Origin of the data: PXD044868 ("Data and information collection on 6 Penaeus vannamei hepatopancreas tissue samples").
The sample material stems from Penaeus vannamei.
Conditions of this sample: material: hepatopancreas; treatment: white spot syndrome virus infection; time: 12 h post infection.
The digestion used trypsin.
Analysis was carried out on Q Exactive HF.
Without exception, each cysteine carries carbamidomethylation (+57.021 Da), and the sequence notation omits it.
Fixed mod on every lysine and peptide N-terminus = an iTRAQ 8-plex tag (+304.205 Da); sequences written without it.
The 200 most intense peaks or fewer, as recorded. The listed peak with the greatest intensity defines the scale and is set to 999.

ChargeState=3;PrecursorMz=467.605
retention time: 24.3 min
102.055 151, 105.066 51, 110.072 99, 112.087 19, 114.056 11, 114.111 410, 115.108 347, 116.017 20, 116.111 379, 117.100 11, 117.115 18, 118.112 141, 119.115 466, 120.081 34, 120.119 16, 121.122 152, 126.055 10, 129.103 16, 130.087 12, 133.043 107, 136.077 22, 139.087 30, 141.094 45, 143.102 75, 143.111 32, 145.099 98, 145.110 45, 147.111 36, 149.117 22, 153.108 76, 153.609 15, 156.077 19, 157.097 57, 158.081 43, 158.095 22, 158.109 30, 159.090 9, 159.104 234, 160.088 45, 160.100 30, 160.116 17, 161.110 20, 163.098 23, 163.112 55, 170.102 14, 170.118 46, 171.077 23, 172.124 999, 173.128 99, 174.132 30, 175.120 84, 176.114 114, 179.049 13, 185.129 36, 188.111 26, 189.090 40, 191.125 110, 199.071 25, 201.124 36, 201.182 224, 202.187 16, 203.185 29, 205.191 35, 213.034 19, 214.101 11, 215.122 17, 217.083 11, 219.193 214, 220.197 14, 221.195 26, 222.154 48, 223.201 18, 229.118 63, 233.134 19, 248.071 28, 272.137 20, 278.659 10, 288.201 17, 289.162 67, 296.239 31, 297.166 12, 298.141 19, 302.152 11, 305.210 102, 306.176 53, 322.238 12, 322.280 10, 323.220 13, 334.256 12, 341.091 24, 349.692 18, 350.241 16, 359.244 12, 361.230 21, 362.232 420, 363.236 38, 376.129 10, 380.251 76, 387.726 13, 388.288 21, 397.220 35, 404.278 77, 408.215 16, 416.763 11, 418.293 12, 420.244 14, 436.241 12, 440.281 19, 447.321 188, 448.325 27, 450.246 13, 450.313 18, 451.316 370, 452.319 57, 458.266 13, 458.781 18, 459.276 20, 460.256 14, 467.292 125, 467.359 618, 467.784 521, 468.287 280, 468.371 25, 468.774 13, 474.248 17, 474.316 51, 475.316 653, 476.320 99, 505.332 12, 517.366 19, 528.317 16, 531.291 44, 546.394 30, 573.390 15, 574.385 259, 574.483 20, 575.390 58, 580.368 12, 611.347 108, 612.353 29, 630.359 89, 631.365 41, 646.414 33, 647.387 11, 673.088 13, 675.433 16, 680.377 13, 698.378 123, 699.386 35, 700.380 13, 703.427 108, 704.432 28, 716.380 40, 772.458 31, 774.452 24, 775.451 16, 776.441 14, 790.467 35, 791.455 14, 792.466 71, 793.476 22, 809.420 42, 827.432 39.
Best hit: GIVESCK
Posterior probability: 98%
Molecular formula: C46[13C]14H105N15[15N]2O18S
Calculated monoisotopic mass: 1399.7955 Da
Explained intensity: 42%
Bond coverage: 6 of 6
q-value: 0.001
Source protein: Putative nose resistant to fluoxetine protein 6-like (C7M84_001384, A0A3R7MDS0)
Location: 161-167
Taxon: Penaeus vannamei
Assignments: [(475.316, "b2+"), (119.115, "reporter ion"), (362.232, "b1+"), (114.111, "reporter ion"), (116.111, "reporter ion"), (451.316, "y1+"), (115.108, "reporter ion"), (574.385, "b3+"), (447.321, "a2+"), (121.122, "reporter ion"), (102.055, "imm. E"), (118.112, "reporter ion"), (698.378, "y3+"), (611.347, "y2+"), (703.427, "b4+"), (133.043, "imm. C(cam)"), (305.210, "intact tag"), (476.320, "b2+ isotope"), (575.390, "b3+ isotope"), (452.319, "y1+ isotope"), (306.176, "y2++"), (363.236, "b1+ isotope"), (699.386, "y3+ isotope"), (546.394, "a3+"), (612.353, "y2+ isotope"), (704.432, "b4+ isotope"), (448.325, "a2+ isotope"), (117.115, "reporter ion"), (349.692, "y3++"), (120.119, "reporter ion"), (675.433, "a4+")]